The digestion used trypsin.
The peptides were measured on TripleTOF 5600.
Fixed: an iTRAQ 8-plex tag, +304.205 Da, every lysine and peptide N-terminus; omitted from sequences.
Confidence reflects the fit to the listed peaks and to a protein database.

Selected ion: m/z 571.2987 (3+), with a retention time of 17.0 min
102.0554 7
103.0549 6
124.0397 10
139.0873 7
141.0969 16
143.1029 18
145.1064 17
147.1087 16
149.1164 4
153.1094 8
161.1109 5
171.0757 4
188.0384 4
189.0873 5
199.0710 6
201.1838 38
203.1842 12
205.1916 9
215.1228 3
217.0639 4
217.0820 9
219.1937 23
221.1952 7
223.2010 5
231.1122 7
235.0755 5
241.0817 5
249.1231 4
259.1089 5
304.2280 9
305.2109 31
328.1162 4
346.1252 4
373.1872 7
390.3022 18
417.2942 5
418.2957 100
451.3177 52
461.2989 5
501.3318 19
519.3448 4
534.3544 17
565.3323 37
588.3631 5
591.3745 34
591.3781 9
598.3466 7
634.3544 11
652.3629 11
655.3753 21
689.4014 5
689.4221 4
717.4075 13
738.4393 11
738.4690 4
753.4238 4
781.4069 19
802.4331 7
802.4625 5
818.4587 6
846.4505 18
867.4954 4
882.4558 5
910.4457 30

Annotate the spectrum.
451.3177: y1, 598.3466: y2, 655.3753: y3, 802.4331: y4, 418.2957: b1, 565.3323: b2, 652.3629: b3, 781.4069: b4, 910.4457: b5, 534.3544: y2-64, 591.3745: y3-64, 738.4393: y4-64, 867.4954: y5-64, 501.3318: b2-64, 588.3631: b3-64, 634.3544: b3-18, 717.4075: b4-64, 846.4505: b5-64, 390.3022: a1, 882.4558: a5, 328.1162: internal-SEE-18, 346.1252: internal-SEE, 102.0554: imm(E), 305.2109: intact tag

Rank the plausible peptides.
IM(ox)SEEFGM(ox)K
Probability correct: 99%
Competing matches: none